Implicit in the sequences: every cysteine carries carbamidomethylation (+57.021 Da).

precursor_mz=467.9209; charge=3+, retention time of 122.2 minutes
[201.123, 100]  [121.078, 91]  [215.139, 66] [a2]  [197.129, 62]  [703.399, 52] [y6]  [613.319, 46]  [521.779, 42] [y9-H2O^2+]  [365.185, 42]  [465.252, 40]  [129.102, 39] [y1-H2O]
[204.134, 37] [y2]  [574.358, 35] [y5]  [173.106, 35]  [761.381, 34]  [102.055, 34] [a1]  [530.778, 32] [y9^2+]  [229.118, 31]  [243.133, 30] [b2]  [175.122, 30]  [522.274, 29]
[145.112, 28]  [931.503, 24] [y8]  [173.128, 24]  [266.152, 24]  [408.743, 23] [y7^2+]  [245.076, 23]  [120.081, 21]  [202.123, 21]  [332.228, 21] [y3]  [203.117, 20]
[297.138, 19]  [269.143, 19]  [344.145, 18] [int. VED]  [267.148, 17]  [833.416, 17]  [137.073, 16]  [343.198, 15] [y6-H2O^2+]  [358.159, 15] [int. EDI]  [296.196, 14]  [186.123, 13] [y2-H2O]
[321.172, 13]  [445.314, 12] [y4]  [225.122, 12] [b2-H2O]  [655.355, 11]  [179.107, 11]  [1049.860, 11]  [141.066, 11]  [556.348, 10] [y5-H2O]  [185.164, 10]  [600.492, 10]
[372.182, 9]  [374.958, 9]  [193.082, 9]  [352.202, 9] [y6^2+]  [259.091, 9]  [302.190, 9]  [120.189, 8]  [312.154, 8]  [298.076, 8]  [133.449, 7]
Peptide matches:
1. ELVEDIEELKGK - 0.99
Calculated monoisotopic mass: 1400.7399 Da
Precursor mass error: +0.7 ppm
Explained intensity: 36%
Bond coverage: 9 of 11
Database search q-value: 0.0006
Source protein: Cyanobacterial aminoacyl-tRNA synthetase CAAD domain-containing protein (LOC112276194, A0A2K1IK59)
Organism: Physcomitrium patens
Residues whose order the peaks leave open: E1-L2, G11-K12

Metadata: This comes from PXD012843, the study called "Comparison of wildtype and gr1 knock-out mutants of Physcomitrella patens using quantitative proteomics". Sample species: Physcomitrium patens. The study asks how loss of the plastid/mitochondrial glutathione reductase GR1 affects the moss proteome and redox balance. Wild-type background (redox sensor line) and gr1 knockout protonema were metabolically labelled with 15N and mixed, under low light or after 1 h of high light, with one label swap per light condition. 15N metabolic labelling of protonema, mill homogenisation, SDS extraction, FASP tryptic digestion; nanoLC C18 50 cm gradient on Q Exactive Plus, positive mode, top-12 HCD data-dependent acquisition. Experimental condition: material: protonema; treatment: low light; mixed genotypes: wild type background (plastid roGFP2 sensor line) and gr1 knockout. Digest: trypsin. Fragmentation: HCD.